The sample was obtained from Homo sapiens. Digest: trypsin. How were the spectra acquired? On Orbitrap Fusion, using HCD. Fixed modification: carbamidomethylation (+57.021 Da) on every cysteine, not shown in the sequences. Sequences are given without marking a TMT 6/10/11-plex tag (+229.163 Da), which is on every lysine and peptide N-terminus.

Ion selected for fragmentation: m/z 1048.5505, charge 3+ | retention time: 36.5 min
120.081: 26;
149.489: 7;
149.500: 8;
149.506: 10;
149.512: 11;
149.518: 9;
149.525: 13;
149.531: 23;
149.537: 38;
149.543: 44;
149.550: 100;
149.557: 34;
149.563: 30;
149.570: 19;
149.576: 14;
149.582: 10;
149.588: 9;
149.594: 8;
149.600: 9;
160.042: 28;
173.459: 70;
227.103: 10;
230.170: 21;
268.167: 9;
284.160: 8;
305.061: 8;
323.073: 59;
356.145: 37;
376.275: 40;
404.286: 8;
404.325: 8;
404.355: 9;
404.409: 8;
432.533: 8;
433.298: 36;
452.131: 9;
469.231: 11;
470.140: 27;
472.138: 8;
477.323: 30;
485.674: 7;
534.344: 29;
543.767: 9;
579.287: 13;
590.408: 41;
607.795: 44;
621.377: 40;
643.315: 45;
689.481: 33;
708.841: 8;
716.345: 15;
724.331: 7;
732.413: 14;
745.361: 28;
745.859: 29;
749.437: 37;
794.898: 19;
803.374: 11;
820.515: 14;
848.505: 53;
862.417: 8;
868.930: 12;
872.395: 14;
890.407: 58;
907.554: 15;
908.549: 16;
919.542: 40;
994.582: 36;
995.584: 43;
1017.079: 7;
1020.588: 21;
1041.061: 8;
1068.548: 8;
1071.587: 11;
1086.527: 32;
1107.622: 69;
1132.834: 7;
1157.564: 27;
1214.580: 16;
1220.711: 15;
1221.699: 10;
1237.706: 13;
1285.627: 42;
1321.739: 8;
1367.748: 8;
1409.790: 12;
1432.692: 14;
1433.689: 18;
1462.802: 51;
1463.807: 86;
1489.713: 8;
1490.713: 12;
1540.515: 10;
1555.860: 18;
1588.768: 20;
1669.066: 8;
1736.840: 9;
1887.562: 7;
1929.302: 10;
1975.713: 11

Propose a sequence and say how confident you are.
ENENSSPVAGAFGVFSTISTAVQSTGK
Match confidence: 99%

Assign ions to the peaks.
120.081 -> imm(F) | 230.170 -> whole tag | 268.167 -> internal-PVA | 284.160 -> internal-SPV | 376.275 -> y1 | 433.298 -> y2 | 534.344 -> y3 | 621.377 -> y4 | 716.345 -> b4 | 732.413 -> y5-NH3 | 749.437 -> y5 | 803.374 -> b5 | 848.505 -> y6 | 862.417 -> a6 | 872.395 -> b6-H2O | 890.407 -> b6 | 919.542 -> y7 | 1020.588 -> y8 | 1086.527 -> b8 | 1107.622 -> y9 | 1157.564 -> b9 | 1214.580 -> b10 | 1220.711 -> y10 | 1285.627 -> b11 | 1432.692 -> b12 | 1433.689 -> b12 M+1 | 1489.713 -> b13 | 1490.713 -> b13 M+1 | 1555.860 -> y13